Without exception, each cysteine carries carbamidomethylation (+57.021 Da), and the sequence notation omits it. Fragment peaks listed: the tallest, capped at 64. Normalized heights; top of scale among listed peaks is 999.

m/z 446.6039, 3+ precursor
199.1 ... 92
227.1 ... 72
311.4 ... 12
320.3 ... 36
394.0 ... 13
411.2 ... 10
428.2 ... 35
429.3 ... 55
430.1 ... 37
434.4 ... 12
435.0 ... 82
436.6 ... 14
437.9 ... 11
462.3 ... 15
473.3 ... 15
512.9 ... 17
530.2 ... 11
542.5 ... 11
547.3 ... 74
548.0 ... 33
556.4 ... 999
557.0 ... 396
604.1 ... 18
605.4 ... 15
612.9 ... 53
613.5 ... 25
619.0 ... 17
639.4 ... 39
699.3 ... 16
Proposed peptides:
* LISTHFPGIKPK, probability 0.99
PTMs: none
Molecular formula: C64H104N16O15
Monoisotopic mass: 1336.7867 Da
Error: +2.4 ppm
From protein: Macrophage metalloelastase (Mmp12, P34960)
Matched peaks: y10^2 (556.4); a2 (199.1); y10-H2O^2 (547.3); y11^2 (612.9); y6 (639.4); y6^2 (320.3)

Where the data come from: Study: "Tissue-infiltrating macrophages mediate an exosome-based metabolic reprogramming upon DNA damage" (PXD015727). Source organism: Mus musculus. Sample details: run type: fraction series; material: bone marrow-derived macrophage conditioned medium; medium: serum-free medium; time: 24 hours culture; extract: SDS-PAGE gel slices, in-gel trypsin digest. The proteins were cleaved with trypsin. Recorded on LTQ Orbitrap. Low-resolution MS/MS; allow 0.5 m/z on fragment masses.